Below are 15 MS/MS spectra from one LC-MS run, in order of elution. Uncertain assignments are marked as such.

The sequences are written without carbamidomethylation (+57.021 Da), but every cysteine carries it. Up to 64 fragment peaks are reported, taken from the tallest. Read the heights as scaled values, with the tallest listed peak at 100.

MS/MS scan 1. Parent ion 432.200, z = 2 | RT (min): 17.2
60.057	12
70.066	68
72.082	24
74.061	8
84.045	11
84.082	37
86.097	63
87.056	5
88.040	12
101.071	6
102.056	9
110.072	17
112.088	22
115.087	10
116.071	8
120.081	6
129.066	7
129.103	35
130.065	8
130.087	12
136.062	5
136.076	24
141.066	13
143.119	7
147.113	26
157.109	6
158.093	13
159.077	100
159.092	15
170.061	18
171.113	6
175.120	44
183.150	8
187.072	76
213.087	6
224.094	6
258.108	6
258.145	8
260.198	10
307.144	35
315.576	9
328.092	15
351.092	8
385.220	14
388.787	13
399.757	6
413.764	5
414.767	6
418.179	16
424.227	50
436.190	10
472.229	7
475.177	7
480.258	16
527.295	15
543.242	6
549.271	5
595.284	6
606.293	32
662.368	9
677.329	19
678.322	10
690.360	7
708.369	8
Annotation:
147.113,y(1)
307.144,y(2)
436.190,y(3)
549.271,y(4)
606.293,y(5)
677.329,y(6)
187.072,b(2)
258.108,b(3)
129.103,y(1)-H2O
130.087,y(1)-NH3
418.179,y(3)-H2O
88.040,a(1)
159.077,a(2)
84.045,Imm-E-H2O
84.082,Imm-K-NH3
86.097,Imm-L/I
102.056,Imm-E
Best match: DAAGLECK
Posterior probability: 99%
PTMs: only the fixed ones; Intensity explained: 45%; Organism: Homo sapiens; Residues whose order the peaks leave open: D1-A2

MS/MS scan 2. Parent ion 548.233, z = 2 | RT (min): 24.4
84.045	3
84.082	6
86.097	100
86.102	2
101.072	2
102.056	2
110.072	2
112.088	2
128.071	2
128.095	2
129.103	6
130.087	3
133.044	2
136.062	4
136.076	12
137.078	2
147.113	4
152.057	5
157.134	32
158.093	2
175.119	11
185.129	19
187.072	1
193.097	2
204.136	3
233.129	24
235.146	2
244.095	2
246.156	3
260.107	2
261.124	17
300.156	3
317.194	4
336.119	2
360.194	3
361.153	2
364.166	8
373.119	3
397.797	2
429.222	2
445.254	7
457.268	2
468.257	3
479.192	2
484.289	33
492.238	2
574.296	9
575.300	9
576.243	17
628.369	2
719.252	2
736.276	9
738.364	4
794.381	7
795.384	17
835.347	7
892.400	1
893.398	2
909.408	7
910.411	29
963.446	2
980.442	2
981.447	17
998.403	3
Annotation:
147.113,y(1)
204.136,y(2)
364.166,y(3)
479.192,y(4)
576.243,y(5)
736.276,y(6)
835.347,y(7)
998.403,y(8)
261.124,b(2)
360.194,b(3)
129.103,y(1)-H2O
130.087,y(1)-NH3
719.252,y(6)-NH3
233.129,a(2)
373.119,internal-CPD
84.082,Imm-K-NH3
133.044,Imm-C(cam)
136.076,Imm-Y
137.078,Imm-Y M+1
Best match: PYVCPDCGK
Posterior probability: 99%
PTMs: only the fixed ones; Intensity explained: 26%; Organism: Homo sapiens; Residues whose order the peaks leave open: none

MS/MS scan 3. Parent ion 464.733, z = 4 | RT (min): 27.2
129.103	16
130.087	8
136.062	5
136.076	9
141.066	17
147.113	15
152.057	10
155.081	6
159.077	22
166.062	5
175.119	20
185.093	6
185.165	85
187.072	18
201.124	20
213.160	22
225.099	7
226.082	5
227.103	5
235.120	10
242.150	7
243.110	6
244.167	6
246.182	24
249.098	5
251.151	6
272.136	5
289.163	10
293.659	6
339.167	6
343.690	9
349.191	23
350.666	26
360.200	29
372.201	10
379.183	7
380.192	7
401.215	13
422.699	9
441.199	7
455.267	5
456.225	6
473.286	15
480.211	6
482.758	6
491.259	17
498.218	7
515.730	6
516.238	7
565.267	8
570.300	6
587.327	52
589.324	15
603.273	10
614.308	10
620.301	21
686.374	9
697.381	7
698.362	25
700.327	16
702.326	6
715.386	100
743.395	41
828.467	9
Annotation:
175.119,y(1)
491.259,y(4)
620.301,y(5)
379.183,y(6)++
422.699,y(7)++
480.211,y(8)++
515.730,y(9)++
565.267,y(10)++
235.120,b(2)
614.308,b(5)
603.273,y(5)-NH3
Best match: PHLEHLVADSHESTQR
Posterior probability: 90%
PTMs: none; Intensity explained: 13%; Organism: Homo sapiens; Residues whose order the peaks leave open: P1-H2, L3-H5, S13-Q15

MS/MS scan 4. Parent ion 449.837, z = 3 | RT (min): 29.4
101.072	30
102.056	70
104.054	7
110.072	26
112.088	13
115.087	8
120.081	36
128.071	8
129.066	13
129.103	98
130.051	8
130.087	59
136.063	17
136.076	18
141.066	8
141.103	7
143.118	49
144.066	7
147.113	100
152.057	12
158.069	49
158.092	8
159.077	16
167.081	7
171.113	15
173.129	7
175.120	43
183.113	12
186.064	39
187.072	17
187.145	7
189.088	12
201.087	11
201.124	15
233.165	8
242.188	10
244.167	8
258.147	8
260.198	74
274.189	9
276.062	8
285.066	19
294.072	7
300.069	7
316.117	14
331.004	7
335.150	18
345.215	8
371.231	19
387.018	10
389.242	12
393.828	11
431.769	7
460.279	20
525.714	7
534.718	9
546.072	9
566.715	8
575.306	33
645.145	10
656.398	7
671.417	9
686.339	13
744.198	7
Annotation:
147.113,y(1)
260.198,y(2)
389.242,y(3)
460.279,y(4)
575.306,y(5)
546.072,b(4)
645.145,b(5)
129.103,y(1)-H2O
130.087,y(1)-NH3
242.188,y(2)-H2O
371.231,y(3)-H2O
686.339,y(6)-NH3
316.117,internal-DAE
101.072,Imm-Q
102.056,Imm-E
104.054,Imm-M
Best match: SEM[Oxidation]EVQDAELK with an iron(III) ion in place of three protons (+52.911 Da) (unlocalised)
Posterior probability: 90%
Organism: Homo sapiens

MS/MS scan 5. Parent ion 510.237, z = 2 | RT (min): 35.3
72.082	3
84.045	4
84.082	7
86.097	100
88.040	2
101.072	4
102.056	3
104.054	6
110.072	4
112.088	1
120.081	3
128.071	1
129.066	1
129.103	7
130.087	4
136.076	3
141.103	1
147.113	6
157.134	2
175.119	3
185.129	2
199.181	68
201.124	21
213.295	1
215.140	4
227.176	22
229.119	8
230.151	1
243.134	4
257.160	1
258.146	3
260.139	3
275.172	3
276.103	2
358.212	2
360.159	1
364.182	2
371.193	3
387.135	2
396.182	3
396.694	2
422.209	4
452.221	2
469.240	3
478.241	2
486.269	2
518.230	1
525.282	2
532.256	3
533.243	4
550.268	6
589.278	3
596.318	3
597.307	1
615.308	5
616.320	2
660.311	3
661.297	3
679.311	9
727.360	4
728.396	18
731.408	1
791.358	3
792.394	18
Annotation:
147.113,y(1)
452.221,y(4)
589.278,y(5)
660.311,y(6)
791.358,y(7)
396.182,y(7)++
229.119,b(2)
360.159,b(3)
129.103,y(1)-H2O
130.087,y(1)-NH3
525.282,y(5)-CH4SO
596.318,y(6)-CH4SO
727.360,y(7)-CH4SO
364.182,y(7)-CH4SO++
88.040,a(1)
201.124,a(2)
478.241,precursor-CH4SO++
84.082,Imm-K-NH3
86.097,Imm-L/I
104.054,Imm-M
110.072,Imm-H
Best match: DLMAHM[Oxidation]ASK
Posterior probability: 65%

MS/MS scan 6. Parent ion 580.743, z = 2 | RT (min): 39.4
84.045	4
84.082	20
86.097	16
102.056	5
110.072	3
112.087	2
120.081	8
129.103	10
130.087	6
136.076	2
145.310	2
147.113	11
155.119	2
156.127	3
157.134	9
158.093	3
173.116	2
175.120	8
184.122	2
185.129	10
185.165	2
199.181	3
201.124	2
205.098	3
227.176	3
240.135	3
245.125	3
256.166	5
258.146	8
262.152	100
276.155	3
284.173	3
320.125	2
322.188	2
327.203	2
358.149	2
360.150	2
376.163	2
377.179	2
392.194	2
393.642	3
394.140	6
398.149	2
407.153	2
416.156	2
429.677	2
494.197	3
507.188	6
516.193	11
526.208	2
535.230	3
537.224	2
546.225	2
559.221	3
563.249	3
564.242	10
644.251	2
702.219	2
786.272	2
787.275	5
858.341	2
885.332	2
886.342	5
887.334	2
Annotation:
147.113,y(1)
276.155,y(2)
185.129,b(2)
256.166,b(3)
327.203,b(4)
786.272,b(8)
885.332,b(9)
129.103,y(1)-H2O
130.087,y(1)-NH3
258.146,y(2)-H2O
157.134,a(2)
84.045,Imm-E-H2O
84.082,Imm-K-NH3
86.097,Imm-L/I
102.056,Imm-E
136.076,Imm-Y
Best match: ALAAAGYDVEK + an iron(III) ion in place of three protons (+52.911 Da) (site open)
Posterior probability: 90%

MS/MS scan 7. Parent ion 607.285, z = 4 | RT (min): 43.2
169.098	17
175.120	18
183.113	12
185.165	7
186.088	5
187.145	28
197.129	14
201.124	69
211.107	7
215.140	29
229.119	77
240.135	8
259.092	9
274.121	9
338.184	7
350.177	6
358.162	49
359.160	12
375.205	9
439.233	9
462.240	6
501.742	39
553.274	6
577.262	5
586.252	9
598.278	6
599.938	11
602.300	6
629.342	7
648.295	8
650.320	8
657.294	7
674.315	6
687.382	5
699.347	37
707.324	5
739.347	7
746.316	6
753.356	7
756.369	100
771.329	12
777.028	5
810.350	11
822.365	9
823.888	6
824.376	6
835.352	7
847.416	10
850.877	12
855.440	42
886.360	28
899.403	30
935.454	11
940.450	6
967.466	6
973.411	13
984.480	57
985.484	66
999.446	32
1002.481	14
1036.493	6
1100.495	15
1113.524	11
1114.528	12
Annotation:
375.205,y(3)
462.240,y(4)
835.352,y(7)
850.877,y(15)++
899.403,y(16)++
599.938,y(16)+++
753.356,y(20)+++
777.028,y(21)+++
169.098,b(2)
629.342,b(6)
Best match: PAFGQKPPLSTENSHEDESPMK
Posterior probability: 55%

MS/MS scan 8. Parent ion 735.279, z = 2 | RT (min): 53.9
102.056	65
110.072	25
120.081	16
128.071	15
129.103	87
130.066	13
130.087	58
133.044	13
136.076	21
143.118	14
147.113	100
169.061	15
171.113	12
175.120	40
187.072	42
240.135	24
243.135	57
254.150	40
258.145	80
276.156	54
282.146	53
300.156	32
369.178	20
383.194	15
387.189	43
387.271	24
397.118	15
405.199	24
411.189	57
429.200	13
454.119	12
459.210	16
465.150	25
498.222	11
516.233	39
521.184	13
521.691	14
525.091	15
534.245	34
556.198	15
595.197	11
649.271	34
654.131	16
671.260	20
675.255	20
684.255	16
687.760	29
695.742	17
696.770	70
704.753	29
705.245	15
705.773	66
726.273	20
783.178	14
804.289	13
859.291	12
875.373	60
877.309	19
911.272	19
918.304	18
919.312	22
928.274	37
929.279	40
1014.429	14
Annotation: no ion series assigned
Best match: unidentified

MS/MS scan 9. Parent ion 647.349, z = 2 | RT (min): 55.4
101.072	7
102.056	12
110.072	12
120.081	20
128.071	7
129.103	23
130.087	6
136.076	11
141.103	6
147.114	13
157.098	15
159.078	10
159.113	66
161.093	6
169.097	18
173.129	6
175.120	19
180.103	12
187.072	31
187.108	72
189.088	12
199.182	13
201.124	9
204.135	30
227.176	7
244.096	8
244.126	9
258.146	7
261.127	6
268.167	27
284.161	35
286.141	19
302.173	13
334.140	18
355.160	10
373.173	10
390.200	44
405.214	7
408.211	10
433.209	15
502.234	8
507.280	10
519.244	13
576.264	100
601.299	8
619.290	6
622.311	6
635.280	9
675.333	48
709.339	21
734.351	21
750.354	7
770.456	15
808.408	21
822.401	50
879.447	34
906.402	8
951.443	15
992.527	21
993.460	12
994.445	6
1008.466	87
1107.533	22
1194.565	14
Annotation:
147.114,y(1)
408.211,y(4)
507.280,y(5)
622.311,y(6)
709.339,y(7)
808.408,y(8)
879.447,y(9)
992.527,y(10)
189.088,b(2)
302.173,b(3)
129.103,y(1)-H2O
130.087,y(1)-NH3
390.200,y(4)-H2O
284.161,b(3)-H2O
161.093,a(2)
258.146,internal-AVS
373.173,internal-AVSD
Best match: TSILAVSDVSSSK
Posterior probability: 99%
PTMs: none; Intensity explained: 24%; Organism: Homo sapiens; Residues whose order the peaks leave open: T1-S2

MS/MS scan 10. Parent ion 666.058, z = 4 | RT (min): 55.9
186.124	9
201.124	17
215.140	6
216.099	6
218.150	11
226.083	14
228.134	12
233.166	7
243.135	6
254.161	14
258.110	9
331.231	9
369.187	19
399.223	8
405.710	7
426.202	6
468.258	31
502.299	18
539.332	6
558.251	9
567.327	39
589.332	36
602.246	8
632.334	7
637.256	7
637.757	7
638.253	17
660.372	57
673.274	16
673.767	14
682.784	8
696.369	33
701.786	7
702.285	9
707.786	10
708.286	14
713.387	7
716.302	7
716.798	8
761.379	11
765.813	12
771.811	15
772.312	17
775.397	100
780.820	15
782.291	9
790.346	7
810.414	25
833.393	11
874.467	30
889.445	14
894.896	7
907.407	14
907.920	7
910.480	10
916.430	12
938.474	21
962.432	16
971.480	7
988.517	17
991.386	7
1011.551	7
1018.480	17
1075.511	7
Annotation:
218.150,y(2)
331.231,y(3)
502.299,y(5)
589.332,y(6)
660.372,y(7)
775.397,y(8)
874.467,y(9)
988.517,y(10)
254.161,b(2)
369.187,b(3)
468.258,b(4)
567.327,b(5)
696.369,b(6)
810.414,b(7)
405.710,b(7)++
938.474,b(8)
637.757,b(11)++
673.274,b(12)++
716.798,b(13)++
780.820,b(14)++
201.124,y(2)-NH3
971.480,y(10)-NH3
707.786,b(13)-H2O++
771.811,b(14)-H2O++
772.312,b(14)-NH3++
539.332,a(5)
910.480,a(8)
216.099,internal-SQ
228.134,internal-LN
708.286,b(13)-H2O++ M+1
Best match: RPDVVENQPDAASQLNVDASGNLAK with an iron(III) ion in place of three protons (+52.911 Da); the site is not settled
Posterior probability: 90%
Organism: Homo sapiens

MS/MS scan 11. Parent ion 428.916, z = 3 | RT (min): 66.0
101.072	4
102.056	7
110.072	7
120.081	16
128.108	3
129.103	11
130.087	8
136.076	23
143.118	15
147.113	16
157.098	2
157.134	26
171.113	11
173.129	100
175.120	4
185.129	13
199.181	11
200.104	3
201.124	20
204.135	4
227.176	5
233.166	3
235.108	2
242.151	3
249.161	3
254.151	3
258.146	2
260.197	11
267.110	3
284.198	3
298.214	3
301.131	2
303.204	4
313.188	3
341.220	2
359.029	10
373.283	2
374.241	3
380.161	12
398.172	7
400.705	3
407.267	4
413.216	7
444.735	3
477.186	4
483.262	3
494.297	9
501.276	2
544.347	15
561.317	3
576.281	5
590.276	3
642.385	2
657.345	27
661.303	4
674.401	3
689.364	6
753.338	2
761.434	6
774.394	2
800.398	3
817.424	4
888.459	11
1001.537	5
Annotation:
147.113,y(1)
413.216,y(3)
576.281,y(4)
689.364,y(5)
817.424,y(6)
888.459,y(7)
444.735,y(7)++
1001.537,y(8)
501.276,y(8)++
171.113,b(2)
284.198,b(3)
129.103,y(1)-H2O
130.087,y(1)-NH3
258.146,y(2)-H2O
800.398,y(6)-NH3
400.705,y(6)-NH3++
143.118,a(2)
298.214,internal-AIL
313.188,internal-LAQ
101.072,Imm-Q
102.056,Imm-E
110.072,Imm-H
136.076,Imm-Y
Best match: VAILAQLYHEK
Posterior probability: 99%
PTMs: none; Intensity explained: 31%; Organism: Homo sapiens; Residues whose order the peaks leave open: V1-A2, H9-E10

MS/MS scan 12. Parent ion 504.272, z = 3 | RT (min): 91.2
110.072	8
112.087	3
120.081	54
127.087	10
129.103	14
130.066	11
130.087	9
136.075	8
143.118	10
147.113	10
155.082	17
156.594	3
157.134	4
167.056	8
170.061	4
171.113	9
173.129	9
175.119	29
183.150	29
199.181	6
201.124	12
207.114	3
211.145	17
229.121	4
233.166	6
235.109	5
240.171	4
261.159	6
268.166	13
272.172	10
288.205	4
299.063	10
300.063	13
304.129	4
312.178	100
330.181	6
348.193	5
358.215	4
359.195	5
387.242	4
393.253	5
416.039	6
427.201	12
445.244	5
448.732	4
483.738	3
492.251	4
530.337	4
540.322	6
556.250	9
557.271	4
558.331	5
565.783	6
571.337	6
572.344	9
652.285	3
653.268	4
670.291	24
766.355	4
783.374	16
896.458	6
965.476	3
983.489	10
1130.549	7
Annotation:
175.119,y(1)
312.178,y(2)
156.594,y(2)++
427.201,y(3)
556.250,y(4)
670.291,y(5)
783.374,y(6)
896.458,y(7)
448.732,y(7)++
983.489,y(8)
492.251,y(8)++
1130.549,y(9)
565.783,y(9)++
171.113,b(2)
268.166,b(3)
652.285,y(5)-H2O
653.268,y(5)-NH3
766.355,y(6)-NH3
965.476,y(8)-H2O
483.738,y(8)-NH3++
557.271,y(9)-NH3++
143.118,a(2)
240.171,a(3)
127.087,internal-GP-CO
155.082,internal-GP
173.129,internal-SL-CO
183.150,internal-PL-CO
201.124,internal-SL
207.114,internal-FS-CO
211.145,internal-PL
233.166,internal-LF-CO
235.109,internal-FS
261.159,internal-LF
330.181,internal-LFS-H2O
348.193,internal-LFS
358.215,internal-PLF
445.244,internal-PLFS
558.331,internal-PLFSL
110.072,Imm-H
112.087,Imm-R-NH3
120.081,Imm-F
Best match: LGPLFSLLNEN[Deamidated]HR
Posterior probability: 99%
PTMs: deamidation on N11; Intensity explained: 75%; Organism: Homo sapiens; Residues whose order the peaks leave open: L1-G2

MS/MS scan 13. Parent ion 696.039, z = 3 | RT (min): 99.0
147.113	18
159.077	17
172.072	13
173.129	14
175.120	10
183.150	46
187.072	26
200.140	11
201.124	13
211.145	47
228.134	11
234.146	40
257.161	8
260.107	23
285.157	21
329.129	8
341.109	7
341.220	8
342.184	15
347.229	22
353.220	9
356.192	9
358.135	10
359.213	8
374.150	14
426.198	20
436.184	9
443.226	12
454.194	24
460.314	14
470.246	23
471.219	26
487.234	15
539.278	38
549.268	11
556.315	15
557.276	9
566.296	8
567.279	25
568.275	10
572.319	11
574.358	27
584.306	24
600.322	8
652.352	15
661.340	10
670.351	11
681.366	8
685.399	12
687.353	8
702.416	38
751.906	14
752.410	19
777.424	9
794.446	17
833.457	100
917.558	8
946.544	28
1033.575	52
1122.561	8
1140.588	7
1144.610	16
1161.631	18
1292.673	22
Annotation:
147.113,y(1)
234.146,y(2)
347.229,y(3)
460.314,y(4)
574.358,y(5)
702.416,y(6)
833.457,y(7)
946.544,y(8)
1033.575,y(9)
1161.631,y(10)
1292.673,y(11)
751.906,y(13)++
187.072,b(2)
358.135,b(4)
471.219,b(5)
584.306,b(6)
794.446,b(8)
1144.610,y(10)-NH3
572.319,y(10)-H2O++
341.109,b(4)-NH3
454.194,b(5)-NH3
566.296,b(6)-H2O
567.279,b(6)-NH3
1122.561,b(11)-H2O
159.077,a(2)
443.226,a(5)
172.072,internal-GN
173.129,internal-SI-CO
183.150,internal-LP-CO
200.140,internal-NI-CO
201.124,internal-SI
211.145,internal-LP
228.134,internal-NI
260.107,internal-MQ
285.157,internal-GNI
341.220,internal-NIL
342.184,internal-PIM
356.192,internal-QNL
374.150,internal-MQN
470.246,internal-PIMQ
487.234,internal-IMQN
557.276,internal-PIMQS
752.410,y(13)++ M+1
Best match: GEGNILPIMQSIMQNLLSK
Posterior probability: 99%
PTMs: none; Intensity explained: 79%; Organism: Homo sapiens; Residues whose order the peaks leave open: G1-E2, G3-N4, P7-I8

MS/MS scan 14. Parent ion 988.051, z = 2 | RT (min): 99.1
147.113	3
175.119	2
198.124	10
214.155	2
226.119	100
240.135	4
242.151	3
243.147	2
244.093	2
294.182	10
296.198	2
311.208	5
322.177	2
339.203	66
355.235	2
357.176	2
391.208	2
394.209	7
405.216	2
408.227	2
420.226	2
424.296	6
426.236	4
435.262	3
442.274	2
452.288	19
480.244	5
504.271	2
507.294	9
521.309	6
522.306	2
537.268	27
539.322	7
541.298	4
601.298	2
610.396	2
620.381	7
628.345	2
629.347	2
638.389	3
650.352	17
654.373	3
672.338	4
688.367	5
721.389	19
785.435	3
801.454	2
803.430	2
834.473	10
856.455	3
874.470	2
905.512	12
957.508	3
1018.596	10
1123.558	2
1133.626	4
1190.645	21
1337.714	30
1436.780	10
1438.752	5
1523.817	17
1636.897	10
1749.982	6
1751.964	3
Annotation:
147.113,y(1)
294.182,y(2)
480.244,y(4)
537.268,y(5)
650.352,y(6)
721.389,y(7)
834.473,y(8)
905.512,y(9)
1018.596,y(10)
1133.626,y(11)
1190.645,y(12)
1337.714,y(13)
1436.780,y(14)
1523.817,y(15)
1636.897,y(16)
1749.982,y(17)
226.119,b(2)
339.203,b(3)
452.288,b(4)
539.322,b(5)
638.389,b(6)
957.508,b(9)
405.216,y(3)-H2O
322.177,b(3)-NH3
435.262,b(4)-NH3
521.309,b(5)-H2O
620.381,b(6)-H2O
198.124,a(2)
311.208,a(3)
424.296,a(4)
610.396,a(6)
214.155,internal-QI-CO
242.151,internal-QI
244.093,internal-GGE
355.235,internal-QIL
357.176,internal-GDIA
Best match: PQILSVFGDIALAIGGEFK
Posterior probability: 99%
PTMs: none; Intensity explained: 84%; Organism: Homo sapiens; Residues whose order the peaks leave open: P1-Q2, G16-E17

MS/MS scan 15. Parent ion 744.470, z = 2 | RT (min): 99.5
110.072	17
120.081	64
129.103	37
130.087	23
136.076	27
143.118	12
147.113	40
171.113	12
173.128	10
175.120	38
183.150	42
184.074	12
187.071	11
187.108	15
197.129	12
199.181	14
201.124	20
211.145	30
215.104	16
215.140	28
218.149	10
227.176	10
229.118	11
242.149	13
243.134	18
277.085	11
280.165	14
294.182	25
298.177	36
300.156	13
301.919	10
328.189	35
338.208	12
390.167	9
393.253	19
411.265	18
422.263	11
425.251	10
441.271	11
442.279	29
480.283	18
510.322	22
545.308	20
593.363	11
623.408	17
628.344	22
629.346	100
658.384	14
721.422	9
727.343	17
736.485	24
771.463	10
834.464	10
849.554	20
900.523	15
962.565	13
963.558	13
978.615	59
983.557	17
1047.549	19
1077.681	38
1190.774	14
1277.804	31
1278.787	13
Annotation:
175.120,y(1)
623.408,y(5)
736.485,y(6)
849.554,y(7)
1077.681,y(9)
1190.774,y(10)
1277.804,y(11)
211.145,b(2)
298.177,b(3)
411.265,b(4)
510.322,b(5)
978.615,b(9)
280.165,b(3)-H2O
393.253,b(4)-H2O
183.150,a(2)
110.072,Imm-H
Best match: PLSLVEIILHVVR
Posterior probability: 99%
PTMs: none; Intensity explained: 32%; Organism: Homo sapiens; Residues whose order the peaks leave open: P1-L2, H10-V12

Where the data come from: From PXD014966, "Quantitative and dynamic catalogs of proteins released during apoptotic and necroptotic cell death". The sample is from Homo sapiens. The study maps proteins released by human myeloid cells undergoing TNF-induced apoptosis or necroptosis using label-free proteomics in time-course experiments. These runs are total proteomes of cells treated with vehicle, a caspase inhibitor, or TNF plus a SMAC mimetic for 1 to 7 hours. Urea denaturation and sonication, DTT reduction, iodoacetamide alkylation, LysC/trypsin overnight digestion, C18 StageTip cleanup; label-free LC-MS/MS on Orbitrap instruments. Recorded for this sample: time: 3 h; method: label-free. The enzyme used for digestion was trypsin. The fragmentation method was HCD.